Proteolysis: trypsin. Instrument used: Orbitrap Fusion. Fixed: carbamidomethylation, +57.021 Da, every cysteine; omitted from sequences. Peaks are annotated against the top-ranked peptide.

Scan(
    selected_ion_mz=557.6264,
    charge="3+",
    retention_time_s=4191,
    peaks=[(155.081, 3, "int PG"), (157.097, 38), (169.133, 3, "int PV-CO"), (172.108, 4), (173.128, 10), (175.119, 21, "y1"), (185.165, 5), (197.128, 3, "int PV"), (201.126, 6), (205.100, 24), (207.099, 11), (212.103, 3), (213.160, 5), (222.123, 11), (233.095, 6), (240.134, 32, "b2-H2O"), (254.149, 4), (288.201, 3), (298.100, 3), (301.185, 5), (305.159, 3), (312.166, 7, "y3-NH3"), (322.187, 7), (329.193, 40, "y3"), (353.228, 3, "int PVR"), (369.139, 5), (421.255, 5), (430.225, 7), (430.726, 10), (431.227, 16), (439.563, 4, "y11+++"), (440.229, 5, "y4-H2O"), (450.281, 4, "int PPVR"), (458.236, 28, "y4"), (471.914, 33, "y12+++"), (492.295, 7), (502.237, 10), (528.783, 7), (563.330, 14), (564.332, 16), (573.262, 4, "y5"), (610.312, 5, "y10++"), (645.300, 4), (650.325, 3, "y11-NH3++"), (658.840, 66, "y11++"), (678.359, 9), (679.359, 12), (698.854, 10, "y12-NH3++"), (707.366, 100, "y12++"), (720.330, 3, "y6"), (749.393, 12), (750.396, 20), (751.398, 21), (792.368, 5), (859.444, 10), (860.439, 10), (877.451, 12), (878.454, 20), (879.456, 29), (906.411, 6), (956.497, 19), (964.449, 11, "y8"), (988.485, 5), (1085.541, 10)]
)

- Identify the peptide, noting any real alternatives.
  EKPPVRPFFDEPGR (prob. 0.99)